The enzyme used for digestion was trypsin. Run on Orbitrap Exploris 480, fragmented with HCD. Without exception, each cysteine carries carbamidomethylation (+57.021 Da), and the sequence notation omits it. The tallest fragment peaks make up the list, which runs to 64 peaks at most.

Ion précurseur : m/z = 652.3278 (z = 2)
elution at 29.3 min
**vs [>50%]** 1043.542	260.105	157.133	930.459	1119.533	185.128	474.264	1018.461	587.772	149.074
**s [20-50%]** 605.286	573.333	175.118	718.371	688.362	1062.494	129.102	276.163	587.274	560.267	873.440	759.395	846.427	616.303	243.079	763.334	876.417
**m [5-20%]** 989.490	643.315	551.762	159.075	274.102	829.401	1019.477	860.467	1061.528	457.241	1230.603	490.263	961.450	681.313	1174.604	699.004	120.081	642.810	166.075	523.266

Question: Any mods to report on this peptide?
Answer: Negative.

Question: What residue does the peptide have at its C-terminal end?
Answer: Arginine, written R.

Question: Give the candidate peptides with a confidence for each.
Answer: ALTGDQLDDVTR
Probability: 99%
Other possibilities: none

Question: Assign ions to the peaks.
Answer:
| m/z | ion |
|---|---|
| 157.13 | a2 |
| 1119.53 | y10 |
| 185.13 | b2 |
| 1018.46 | y9 |
| 605.29 | y5 |
| 175.12 | y1 |
| 718.37 | y6 |
| 276.16 | y2 |
| 587.27 | y5-H2O |
| 560.27 | y10++ |
| 846.43 | y7 |
| 643.32 | precursor-H2O++ |
| 551.76 | y10-NH3++ |
| 274.10 | internal TGD |
| 829.40 | y7-NH3 |
| 490.26 | y4 |
| 961.45 | y8 |

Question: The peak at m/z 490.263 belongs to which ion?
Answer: Identity of m/z 490.263: y4 - the last 4 residues (DVTR), charge 1+.